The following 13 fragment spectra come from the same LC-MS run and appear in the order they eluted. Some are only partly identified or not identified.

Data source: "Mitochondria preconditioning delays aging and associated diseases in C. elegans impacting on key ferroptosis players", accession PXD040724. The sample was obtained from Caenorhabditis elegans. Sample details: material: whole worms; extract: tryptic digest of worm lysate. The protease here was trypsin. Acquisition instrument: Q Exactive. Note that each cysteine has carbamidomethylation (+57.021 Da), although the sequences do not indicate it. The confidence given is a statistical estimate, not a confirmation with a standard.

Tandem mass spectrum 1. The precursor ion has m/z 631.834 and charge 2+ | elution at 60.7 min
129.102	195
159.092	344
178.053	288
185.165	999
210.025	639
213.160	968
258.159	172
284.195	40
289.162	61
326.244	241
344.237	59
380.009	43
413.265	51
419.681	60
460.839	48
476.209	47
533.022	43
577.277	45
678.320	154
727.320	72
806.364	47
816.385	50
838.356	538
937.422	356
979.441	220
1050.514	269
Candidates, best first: {"LVIVCTCNGVK": 0.99}
Modified residues: only the fixed ones; Chemical formula: C53H95N15O16S2
Fragment assignments: 577.277 = y5, 678.320 = y6 +T, 838.356 = y7 +C, 419.681 = y7^2+, 937.422 = y8 +V, 1050.514 = y9 +I, 213.160 = b2 +LV, 326.244 = b3 +I, 129.102 = y1-H2O, 185.165 = a2

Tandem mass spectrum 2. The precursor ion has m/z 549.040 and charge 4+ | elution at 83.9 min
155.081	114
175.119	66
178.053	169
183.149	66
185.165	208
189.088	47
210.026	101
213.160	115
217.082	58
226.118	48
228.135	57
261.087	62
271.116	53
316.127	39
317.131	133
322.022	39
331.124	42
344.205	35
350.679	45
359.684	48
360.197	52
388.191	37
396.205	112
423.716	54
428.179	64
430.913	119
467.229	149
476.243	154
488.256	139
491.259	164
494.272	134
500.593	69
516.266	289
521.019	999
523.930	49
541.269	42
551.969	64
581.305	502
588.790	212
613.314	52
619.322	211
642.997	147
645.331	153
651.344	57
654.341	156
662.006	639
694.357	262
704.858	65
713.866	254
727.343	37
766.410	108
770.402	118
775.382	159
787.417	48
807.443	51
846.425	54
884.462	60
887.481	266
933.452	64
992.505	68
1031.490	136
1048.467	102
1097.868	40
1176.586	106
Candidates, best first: {"LPGASDIIHIKDSAGHSFATR": 0.99}
Modified residues: none; Chemical formula: C96H153N29O30
Fragment assignments: 175.119 = y1 +R, 494.272 = y4 +FAT, 581.305 = y5 +S, 359.684 = y6^2+ +H, 775.382 = y7 +G, 388.191 = y7^2+, 846.425 = y8 +A, 423.716 = y8^2+, 933.452 = y9 +S, 467.229 = y9^2+, 1048.467 = y10 +D, 1176.586 = y11 +K, 588.790 = y11^2+, 645.331 = y12^2+ +I, 713.866 = y13^2+ +H, 476.243 = y13^3+, 770.402 = y14^2+ +I, 884.462 = y16^2+ +DI, 541.269 = b6, 654.341 = b7 +I, 350.679 = y6-H2O^2+, 704.858 = y13-H2O^2+, 183.149 = a2, 226.118 = internal PGA, 331.124 = internal GASD, 428.179 = internal PGASD

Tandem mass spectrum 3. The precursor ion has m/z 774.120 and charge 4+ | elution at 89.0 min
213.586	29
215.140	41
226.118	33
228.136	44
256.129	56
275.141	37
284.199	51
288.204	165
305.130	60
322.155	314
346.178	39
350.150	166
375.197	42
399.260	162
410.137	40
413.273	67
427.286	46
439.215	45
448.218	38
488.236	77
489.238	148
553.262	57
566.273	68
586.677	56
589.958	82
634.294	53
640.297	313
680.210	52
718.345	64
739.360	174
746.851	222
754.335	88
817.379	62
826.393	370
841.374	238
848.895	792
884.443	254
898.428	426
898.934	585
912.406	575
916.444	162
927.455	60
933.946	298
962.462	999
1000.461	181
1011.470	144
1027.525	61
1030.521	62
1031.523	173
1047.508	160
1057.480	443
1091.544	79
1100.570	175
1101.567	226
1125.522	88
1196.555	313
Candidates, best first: {"TAENEPVRHGACLGFGVAGLGSSSVSNYEK": 0.90}
Modified residues: only the fixed ones; Chemical formula: C131H205N39O46S
Fragment assignments: 439.215 = y3 +YEK, 553.262 = y4 +N, 640.297 = y5 +S, 739.360 = y6 +V, 826.393 = y7 +S, 1000.461 = y9 +SS, 1057.480 = y10 +G, 718.345 = b13^2+, 746.851 = b14^2+ +G, 848.895 = b16^2+ +FG, 566.273 = b16^3+, 898.428 = b17^2+ +V, 933.946 = b18^2+ +A, 962.462 = b19^2+ +G, 1047.508 = b21^2+ +LG, 448.218 = y8-H2O^2+, 1125.522 = b23-H2O^2+, 228.136 = internal GVA, 898.934 = b17^2+ M+1

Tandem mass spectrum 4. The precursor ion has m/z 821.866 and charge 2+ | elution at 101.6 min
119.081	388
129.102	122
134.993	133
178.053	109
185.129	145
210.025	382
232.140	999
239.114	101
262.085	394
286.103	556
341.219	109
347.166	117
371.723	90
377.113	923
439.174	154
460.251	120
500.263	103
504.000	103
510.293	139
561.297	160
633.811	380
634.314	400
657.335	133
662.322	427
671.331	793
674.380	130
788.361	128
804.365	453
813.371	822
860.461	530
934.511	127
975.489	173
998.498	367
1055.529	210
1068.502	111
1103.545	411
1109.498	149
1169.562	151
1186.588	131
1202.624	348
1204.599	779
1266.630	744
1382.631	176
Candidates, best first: {"TCDPNGPLMM(+15.99)YISK": 0.90, "TCDPNGPLM(+15.99)MYISK": 0.05}
The site of the modification is ambiguous.
Modified residues: oxidation on M10; Chemical formula: C69H111N17O23S3
Fragment assignments for the first candidate: 510.293 = y4, 657.335 = y5 +M(+15.99), 788.361 = y6 +M, 998.498 = y8 +PL, 1055.529 = y9 +G, 1169.562 = y10 +N, 1266.630 = y11 +P, 633.811 = y11^2+, 262.085 = b2 +TC, 377.113 = b3 +D, 129.102 = y1-H2O, 934.511 = y8-CH4SO, 1202.624 = y11-CH4SO, 634.314 = y11^2+ M+1

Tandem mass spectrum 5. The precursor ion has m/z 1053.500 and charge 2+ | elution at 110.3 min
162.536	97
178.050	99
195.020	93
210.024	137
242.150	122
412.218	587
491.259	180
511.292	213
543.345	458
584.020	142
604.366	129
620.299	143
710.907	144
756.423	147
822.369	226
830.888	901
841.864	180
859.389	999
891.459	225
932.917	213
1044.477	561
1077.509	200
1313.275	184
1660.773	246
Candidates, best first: {"QLFGPGPSNMADSIAETQSR": 0.90}
Modified residues: none; Chemical formula: C88H140N26O32S
Fragment assignments: 491.259 = y4, 620.299 = y5 +E, 891.459 = y8 +SIA, 1077.509 = y10 +AD, 1660.773 = y16, 830.888 = y16^2+, 859.389 = y17^2+ +G, 932.917 = y18^2+ +F, 242.150 = b2 +QL, 822.369 = y16-NH3^2+, 1044.477 = p-H2O^2+

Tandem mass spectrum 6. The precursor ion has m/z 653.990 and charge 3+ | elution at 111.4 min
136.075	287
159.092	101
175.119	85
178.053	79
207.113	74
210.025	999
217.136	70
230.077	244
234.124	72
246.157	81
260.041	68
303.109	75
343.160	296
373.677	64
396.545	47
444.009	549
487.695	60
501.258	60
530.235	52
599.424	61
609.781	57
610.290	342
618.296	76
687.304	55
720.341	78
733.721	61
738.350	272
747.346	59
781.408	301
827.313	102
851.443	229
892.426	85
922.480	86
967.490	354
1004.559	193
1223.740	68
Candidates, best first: {"FSVGPSSTQFALQTYNGR": 0.90}
Modified residues: none; Chemical formula: C87H130N24O28
Fragment assignments: 175.119 = y1 +R, 610.290 = y5, 738.350 = y6 +Q, 851.443 = y7 +L, 922.480 = y8 +A, 720.341 = y6-H2O, 207.113 = a2, 136.075 = imm. Y

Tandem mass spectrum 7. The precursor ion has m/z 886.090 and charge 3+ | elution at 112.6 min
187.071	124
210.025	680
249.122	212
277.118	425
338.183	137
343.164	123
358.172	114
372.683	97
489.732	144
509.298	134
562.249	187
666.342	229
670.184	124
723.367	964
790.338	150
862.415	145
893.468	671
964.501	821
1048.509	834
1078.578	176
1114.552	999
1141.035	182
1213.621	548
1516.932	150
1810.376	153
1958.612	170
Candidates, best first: {"EFVGEPMGDKEVTCIAGIGPTYGTK": 0.90}
Modified residues: only the fixed ones; Chemical formula: C116H182N28O39S2
Fragment assignments: 666.342 = y6, 723.367 = y7 +G, 893.468 = y9 +GI, 964.501 = y10 +A, 1141.035 = y22^2+, 277.118 = b2 +EF, 562.249 = b5 +VGE, 790.338 = b7 +PM, 358.172 = b3-H2O, 249.122 = a2, 187.071 = internal GE

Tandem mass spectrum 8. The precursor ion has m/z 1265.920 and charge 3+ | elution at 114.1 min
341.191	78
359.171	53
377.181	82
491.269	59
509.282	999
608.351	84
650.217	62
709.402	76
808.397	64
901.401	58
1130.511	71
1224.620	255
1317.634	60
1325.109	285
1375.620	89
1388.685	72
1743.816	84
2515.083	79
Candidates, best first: {"FTQLNENAQTPTYGSEEAAGADLYSAEDITVPAHGK": 0.90}
Modified residues: none; Chemical formula: C164H247N43O61
Fragment assignments: 341.191 = y3 +HGK, 509.282 = y5 +PA, 608.351 = y6 +V, 709.402 = y7 +T, 1224.620 = y12, 808.397 = y15^2+ +DLY, 1325.109 = y26^2+, 1375.620 = y27^2+ +T, 377.181 = b3 +FTQ, 359.171 = b3-H2O, 901.401 = b8-NH3, 1130.511 = b10-NH3

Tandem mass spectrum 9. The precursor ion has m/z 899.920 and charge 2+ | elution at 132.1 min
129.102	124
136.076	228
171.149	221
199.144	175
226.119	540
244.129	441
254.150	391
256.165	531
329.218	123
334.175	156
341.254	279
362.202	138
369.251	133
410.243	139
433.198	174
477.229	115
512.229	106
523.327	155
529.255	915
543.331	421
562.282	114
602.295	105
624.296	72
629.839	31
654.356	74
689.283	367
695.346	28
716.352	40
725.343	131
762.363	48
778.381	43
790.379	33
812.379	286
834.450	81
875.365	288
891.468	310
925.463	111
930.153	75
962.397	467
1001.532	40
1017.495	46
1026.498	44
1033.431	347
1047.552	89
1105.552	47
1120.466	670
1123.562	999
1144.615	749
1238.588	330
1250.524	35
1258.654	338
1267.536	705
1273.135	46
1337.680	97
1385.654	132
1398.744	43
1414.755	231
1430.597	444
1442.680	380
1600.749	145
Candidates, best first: {"VVGLYFSASWCPPCR": 0.99}
Modified residues: only the fixed ones; Chemical formula: C82H119N21O21S2
Fragment assignments: 529.255 = y4, 689.283 = y5 +C, 875.365 = y6 +W, 962.397 = y7 +S, 1033.431 = y8 +A, 1120.466 = y9 +S, 1267.536 = y10 +F, 1430.597 = y11 +Y, 199.144 = b2 +VV, 256.165 = b3 +G, 369.251 = b4 +L, 512.229 = y4-NH3, 171.149 = a2, 341.254 = a4, 334.175 = internal GLY, 136.076 = imm. Y
Another precursor seems to contribute: GSVIGFDPTLSTFDAGSK, 2+, precursor 899.95. Ions: 244.129 = b3, 362.202 = y4, 477.229 = y5, 624.296 = y6, 725.343 = y7, 812.379 = y8, 925.463 = y9, 1123.562 = y11, 1238.588 = y12, 1385.654 = y13, 1442.680 = y14

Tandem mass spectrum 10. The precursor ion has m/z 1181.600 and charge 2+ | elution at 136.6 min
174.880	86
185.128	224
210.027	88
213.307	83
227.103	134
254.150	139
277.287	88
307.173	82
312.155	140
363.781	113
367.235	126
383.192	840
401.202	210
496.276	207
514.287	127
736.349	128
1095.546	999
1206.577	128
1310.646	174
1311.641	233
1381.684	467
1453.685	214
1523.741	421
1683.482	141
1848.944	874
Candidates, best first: {"ALESIPEVAAASQPTENGVGFFK": 0.90}
Modified residues: none; Chemical formula: C106H164N26O35
Fragment assignments: 1095.546 = y10, 1310.646 = y12 +SQ, 1381.684 = y13 +A, 1523.741 = y15 +AA, 1848.944 = y18 +PEV, 185.128 = b2 +AL, 401.202 = b4 +ES, 514.287 = b5 +I, 1206.577 = y11-NH3, 383.192 = b4-H2O, 496.276 = b5-H2O, 227.103 = internal PE, 1311.641 = y12 M+1

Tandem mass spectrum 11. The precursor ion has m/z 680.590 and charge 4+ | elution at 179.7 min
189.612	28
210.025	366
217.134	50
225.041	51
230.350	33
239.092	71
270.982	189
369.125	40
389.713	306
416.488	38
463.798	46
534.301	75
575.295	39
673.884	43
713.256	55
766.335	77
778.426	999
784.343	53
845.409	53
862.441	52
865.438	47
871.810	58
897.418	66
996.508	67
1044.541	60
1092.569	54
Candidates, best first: {"AGYYDTILVVGTENMSQVPFYVPR": 0.90}
Modified residues: none; Chemical formula: C125H187N29O37S
Fragment assignments: 534.301 = y4, 778.426 = y6 +PF, 389.713 = y6^2+, 1092.569 = y9 +SQV, 862.441 = y15^2+, 784.343 = b7, 897.418 = b8 +L, 996.508 = b9 +V, 766.335 = b7-H2O

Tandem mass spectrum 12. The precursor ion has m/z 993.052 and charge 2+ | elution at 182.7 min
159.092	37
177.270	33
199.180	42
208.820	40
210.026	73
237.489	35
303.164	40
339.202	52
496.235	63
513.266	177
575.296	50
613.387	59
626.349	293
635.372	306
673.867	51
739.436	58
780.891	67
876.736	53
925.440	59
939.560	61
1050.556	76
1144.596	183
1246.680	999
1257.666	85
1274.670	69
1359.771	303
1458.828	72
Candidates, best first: {"IIGDQVLPVLDAALTAGYR": 0.60}
Fragment assignments: 1050.556 = y10, 1246.680 = y12 +PV, 1359.771 = y13 +L, 1458.828 = y14 +V, 626.349 = b6, 739.436 = b7 +L, 199.180 = a2

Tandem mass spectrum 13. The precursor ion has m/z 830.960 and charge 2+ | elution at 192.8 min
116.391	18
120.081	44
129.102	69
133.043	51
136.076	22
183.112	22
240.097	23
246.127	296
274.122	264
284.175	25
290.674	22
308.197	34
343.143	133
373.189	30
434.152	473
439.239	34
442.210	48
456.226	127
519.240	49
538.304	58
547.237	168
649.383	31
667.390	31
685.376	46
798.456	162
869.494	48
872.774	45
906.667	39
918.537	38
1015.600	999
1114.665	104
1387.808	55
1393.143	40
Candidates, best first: {"CLCLVPPIMVFLAK": 0.90}
Modified residues: only the fixed ones; Chemical formula: C77H129N17O17S3
Fragment assignments: 918.537 = y8, 1015.600 = y9 +P, 1114.665 = y10 +V, 274.122 = b2 +CL, 434.152 = b3 +C, 547.237 = b4 +L, 129.102 = y1-H2O, 133.043 = a1, 246.127 = a2, 519.240 = a4, 308.197 = internal PPI, 373.189 = internal CLV, 439.239 = internal PPIM, 538.304 = internal PPIMV, 685.376 = internal PPIMVF, 120.081 = imm. F